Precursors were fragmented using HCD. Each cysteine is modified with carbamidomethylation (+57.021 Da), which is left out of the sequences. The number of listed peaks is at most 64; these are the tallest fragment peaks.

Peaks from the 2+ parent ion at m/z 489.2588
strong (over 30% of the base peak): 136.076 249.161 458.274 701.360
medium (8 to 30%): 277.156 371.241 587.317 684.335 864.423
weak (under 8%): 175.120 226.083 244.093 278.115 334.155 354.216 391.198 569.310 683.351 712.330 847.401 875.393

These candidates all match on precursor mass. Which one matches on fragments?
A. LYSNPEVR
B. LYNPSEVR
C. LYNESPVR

The peptide is LYNESPVR (C). Matched b and y ions by option: 4 for A, 6 for B and 8 for C.

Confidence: secure, 99%
Assigned peaks: imm. Y at 136.08, y1 at 175.12, internal-NE-H2O at 226.08, internal-NE at 244.09, a2 at 249.16, b2 at 277.16, internal-YN at 278.12, y3-NH3 at 354.22, y3 at 371.24, b3 at 391.20, y4 at 458.27, y5-H2O at 569.31, y5 at 587.32, y6-H2O at 683.35, y6-NH3 at 684.34, y6 at 701.36, y7-NH3 at 847.40, y7 at 864.42